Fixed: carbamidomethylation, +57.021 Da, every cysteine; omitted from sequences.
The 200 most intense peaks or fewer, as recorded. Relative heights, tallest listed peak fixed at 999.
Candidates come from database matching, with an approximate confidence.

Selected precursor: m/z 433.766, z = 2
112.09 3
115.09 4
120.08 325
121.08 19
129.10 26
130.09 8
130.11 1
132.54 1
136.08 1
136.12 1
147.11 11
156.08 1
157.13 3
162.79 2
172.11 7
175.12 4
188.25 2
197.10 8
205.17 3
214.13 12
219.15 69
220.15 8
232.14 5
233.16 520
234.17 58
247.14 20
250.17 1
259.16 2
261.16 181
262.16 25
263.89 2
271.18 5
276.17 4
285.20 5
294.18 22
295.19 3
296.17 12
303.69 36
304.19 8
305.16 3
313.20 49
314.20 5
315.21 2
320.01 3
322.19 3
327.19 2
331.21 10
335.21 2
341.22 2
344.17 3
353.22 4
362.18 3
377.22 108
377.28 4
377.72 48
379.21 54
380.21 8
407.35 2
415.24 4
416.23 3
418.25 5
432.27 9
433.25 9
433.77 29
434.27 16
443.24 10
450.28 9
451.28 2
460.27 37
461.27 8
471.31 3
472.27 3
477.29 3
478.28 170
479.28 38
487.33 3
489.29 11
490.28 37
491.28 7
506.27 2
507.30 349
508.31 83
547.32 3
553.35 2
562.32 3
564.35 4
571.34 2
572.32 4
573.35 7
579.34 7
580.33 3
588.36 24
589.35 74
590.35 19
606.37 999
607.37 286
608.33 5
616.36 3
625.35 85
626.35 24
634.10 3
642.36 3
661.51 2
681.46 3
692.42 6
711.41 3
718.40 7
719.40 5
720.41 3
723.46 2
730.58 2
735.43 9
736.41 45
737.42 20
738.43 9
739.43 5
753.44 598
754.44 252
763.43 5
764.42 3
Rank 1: IFVGRFK [secure, 99%]
Modifications: none | Monoisotopic mass: 865.5174 Da | Precursor neutral mass: 865.517 Da | Stretches of unproven order: none
Peaks accounted for:
112.09,Imm-R-NH3
120.08,Imm-F
121.08,Imm-F isotope
129.10,y1-H2O
130.09,y1-NH3
130.11,y1-H2O isotope
147.11,y1
214.13,int GR
219.15,int FV-CO
220.15,int FV-CO isotope
233.16,a2
234.17,a2 isotope
247.14,int FV
261.16,b2
262.16,b2 isotope
276.17,y2-H2O
294.18,y2
295.19,y2 isotope
303.69,y5++
304.19,y5++ isotope
313.20,int VGR
314.20,int VGR isotope
377.22,y6++
377.72,y6++ isotope
432.27,y3-H2O
433.77,prec++
450.28,y3
460.27,int FVGR
461.27,int FVGR isotope
489.29,y4-H2O
490.28,y4-NH3
491.28,y4-NH3 isotope
507.30,y4
508.31,y4 isotope
573.35,b5
589.35,y5-NH3
590.35,y5-NH3 isotope
606.37,y5
607.37,y5 isotope
736.41,y6-NH3
737.42,y6-NH3 isotope
738.43,y6-NH3 2nd isotope
739.43,y6-NH3 3rd isotope
753.44,y6
754.44,y6 isotope

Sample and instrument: The sample: run type: standard. Method used for fragmentation: HCD. Sample: chemically synthesised peptides.